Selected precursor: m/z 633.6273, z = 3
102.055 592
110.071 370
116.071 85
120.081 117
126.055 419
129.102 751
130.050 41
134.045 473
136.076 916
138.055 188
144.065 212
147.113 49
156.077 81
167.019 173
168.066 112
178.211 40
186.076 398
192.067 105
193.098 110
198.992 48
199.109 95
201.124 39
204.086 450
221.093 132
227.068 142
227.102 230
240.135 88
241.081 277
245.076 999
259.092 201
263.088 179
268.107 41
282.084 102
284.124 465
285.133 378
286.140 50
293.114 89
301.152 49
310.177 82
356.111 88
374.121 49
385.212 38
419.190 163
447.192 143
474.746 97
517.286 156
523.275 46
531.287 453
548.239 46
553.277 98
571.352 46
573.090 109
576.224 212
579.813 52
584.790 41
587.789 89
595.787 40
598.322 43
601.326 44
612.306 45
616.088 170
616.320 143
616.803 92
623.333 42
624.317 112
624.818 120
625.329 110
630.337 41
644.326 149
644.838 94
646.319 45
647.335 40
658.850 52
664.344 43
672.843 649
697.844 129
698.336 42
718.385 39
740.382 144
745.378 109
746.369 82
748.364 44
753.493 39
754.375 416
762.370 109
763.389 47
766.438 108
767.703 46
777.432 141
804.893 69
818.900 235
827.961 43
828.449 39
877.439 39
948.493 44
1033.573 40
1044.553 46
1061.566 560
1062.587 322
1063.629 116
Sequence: FHNKHVNALPEGYEED
Probability correct: 99%
Chemical formula: C84H119N23O28; Monoisotopic mass: 1897.8595 Da; Mass error: +0.3 ppm; Intensity explained: 47%; Backbone bonds with an ion: 12 of 15; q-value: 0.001; Measured neutral mass: 1897.860 Da; Order not fixed by the main ion series: F1-H2, N3-H5
Interpreted peaks: 245.076 y2-H2O; 136.076 immonium Y; 672.843 b12++; 102.055 immonium E; 1061.566 b9; 134.045 y1; 284.124 internal PEG; 531.287 b9++; 754.375 b13++; 285.133 b2; 110.071 immonium H; 818.900 b14++; 263.088 y2; 644.326 b11++; 120.081 immonium F; 745.378 b6-H2O; 474.746 b8++; 746.369 b6-NH3; 579.813 b10++; 374.121 y3-H2O; 763.389 b6; 1044.553 b9-NH3; 646.319 b5-H2O; 948.493 b8; 664.344 b5; 1033.573 a9; 877.439 b7

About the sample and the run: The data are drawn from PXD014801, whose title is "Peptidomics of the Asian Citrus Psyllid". The sample analysed here came from Diaphorina citri. Was there a digestion step? No, the peptides were measured without protease treatment. Data were collected on Orbitrap Fusion Lumos.